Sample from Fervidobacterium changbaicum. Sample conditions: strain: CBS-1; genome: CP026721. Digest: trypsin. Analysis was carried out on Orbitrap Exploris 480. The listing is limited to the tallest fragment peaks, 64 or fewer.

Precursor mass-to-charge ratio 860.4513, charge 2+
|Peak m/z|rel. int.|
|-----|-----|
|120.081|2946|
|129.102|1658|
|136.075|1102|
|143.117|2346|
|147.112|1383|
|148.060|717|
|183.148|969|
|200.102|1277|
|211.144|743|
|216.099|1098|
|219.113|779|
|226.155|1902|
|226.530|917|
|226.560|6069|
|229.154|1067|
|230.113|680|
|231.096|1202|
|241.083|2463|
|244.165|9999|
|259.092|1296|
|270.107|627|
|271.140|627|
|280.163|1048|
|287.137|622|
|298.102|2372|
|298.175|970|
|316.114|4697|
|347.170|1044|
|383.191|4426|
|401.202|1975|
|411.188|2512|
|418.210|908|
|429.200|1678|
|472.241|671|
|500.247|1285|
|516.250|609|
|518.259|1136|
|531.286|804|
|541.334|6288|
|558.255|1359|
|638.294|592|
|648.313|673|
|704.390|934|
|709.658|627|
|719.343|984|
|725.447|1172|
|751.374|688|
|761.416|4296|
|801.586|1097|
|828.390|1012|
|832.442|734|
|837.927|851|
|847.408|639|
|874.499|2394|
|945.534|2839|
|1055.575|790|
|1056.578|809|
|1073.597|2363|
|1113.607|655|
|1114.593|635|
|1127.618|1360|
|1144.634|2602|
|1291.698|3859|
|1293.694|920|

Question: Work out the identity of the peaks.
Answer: 147.112 [y1] | 244.165 [y2] | 541.334 [y5] | 704.390 [y6] | 761.416 [y7] | 874.499 [y8] | 945.534 [y9] | 1073.597 [y10] | 1144.634 [y11] | 1291.698 [y12] | 259.092 [b2] | 316.114 [b3] | 429.200 [b4] | 129.102 [y1-H2O] | 226.155 [y2-H2O] | 1056.578 [y10-NH3] | 241.083 [b2-H2O] | 298.102 [b3-H2O] | 411.188 [b4-H2O] | 558.255 [b5-H2O] | 828.390 [b8-H2O] | 231.096 [a2] | 401.202 [a4] | 200.102 [int(AQ)] | 219.113 [int(FA)] | 271.140 [int(AQA)] | 280.163 [int(PTV-H2O)] | 298.175 [int(PTV)] | 347.170 [int(FAQ)] | 418.210 [int(FAQA)] | 120.081 [imm(F)] | 136.075 [imm(Y)]

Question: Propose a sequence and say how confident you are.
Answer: EEGIFAQAIGYPTVPK
P(correct): 0.99

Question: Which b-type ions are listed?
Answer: b2, b3 and b4.